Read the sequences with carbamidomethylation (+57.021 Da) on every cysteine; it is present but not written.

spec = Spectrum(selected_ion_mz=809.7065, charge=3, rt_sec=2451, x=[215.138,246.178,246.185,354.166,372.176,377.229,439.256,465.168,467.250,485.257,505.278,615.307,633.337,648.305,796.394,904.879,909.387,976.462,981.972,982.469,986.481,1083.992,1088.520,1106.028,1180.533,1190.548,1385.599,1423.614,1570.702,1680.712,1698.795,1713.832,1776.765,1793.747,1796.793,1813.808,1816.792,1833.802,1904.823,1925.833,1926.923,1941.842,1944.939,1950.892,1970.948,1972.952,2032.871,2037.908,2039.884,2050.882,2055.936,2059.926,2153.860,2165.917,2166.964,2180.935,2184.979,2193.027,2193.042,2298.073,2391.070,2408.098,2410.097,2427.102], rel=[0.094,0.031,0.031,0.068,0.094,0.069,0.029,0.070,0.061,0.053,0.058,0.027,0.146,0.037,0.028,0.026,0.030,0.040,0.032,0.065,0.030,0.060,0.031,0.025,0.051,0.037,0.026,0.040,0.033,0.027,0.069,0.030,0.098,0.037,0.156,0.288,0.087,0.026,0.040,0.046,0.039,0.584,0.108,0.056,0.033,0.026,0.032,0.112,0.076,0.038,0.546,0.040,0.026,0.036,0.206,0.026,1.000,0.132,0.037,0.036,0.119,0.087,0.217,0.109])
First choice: EIEAIPDTKSM[+15.9949]YIPCEGSENK, 30%; or FNQGDYFAAVEDKNHSENVSR, 10%; or EIEIAPDTKSM[+15.9949]YIPCEGSENK, 10%
Fragment annotation (first sequence):
mz,ion
215.138,a2+
354.166,b3-H2O+
372.176,b3+
1083.992,b19++
1950.892,b17+
2037.908,b18+
2055.936,y18+
2166.964,b19+
2184.979,y19+
2298.073,y20+
2427.102,precursor+

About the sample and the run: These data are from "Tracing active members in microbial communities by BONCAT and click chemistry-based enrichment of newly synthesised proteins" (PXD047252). The study's record names Saccharomyces cerevisiae and Escherichia coli str. K-12 substr. W3110. Experimental condition: extract: newly synthesised protein eluate (amino acid-blocked streptavidin beads). The digesting enzyme was trypsin. Instrument used: Bruker Daltonics timsTOF series.